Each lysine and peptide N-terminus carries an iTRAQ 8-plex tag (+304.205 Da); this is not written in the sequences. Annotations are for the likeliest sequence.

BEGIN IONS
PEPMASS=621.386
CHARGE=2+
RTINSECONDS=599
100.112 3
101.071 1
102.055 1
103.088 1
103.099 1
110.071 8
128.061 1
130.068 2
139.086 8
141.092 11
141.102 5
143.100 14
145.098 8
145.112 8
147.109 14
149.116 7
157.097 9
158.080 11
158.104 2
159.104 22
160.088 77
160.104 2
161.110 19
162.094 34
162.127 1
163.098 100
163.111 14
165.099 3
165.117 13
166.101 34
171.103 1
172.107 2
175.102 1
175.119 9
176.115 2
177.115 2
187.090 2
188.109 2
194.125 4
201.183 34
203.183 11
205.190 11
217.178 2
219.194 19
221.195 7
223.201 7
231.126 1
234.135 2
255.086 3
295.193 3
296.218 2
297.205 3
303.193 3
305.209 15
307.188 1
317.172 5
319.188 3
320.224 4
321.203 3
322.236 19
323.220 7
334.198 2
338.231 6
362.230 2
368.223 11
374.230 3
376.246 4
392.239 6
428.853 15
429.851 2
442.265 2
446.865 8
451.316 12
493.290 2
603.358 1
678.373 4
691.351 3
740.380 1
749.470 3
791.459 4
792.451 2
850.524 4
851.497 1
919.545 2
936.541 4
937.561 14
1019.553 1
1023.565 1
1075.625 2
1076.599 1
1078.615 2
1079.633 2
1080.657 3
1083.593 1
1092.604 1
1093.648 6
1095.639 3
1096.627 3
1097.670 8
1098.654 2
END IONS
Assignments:
| m/z | ion |
|---|---|
| 305.21 | tag ion |
| 392.24 | b1 |
| 451.32 | y1 |
| 493.29 | b2 |
| 678.37 | b5 |
| 749.47 | y5 |
| 791.46 | b6 |
| 850.52 | y6 |
Call: STGAGLK [good]
Modified residues: only the fixed ones
Matched intensity: 6%
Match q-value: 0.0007

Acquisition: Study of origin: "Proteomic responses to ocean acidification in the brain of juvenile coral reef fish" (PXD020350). Species sampled: Acanthochromis polyacanthus. Sample conditions: material: whole brain; time: juvenile, 5 weeks old; extract: protein, tryptic peptides, SCX fractionated; mixed channels: control and elevated CO2 (short-term, long-term, inter-generational) for sensitive and tolerant parental phenotypes. The proteins had been digested by trypsin. Instrument for these spectra: Q Exactive HF.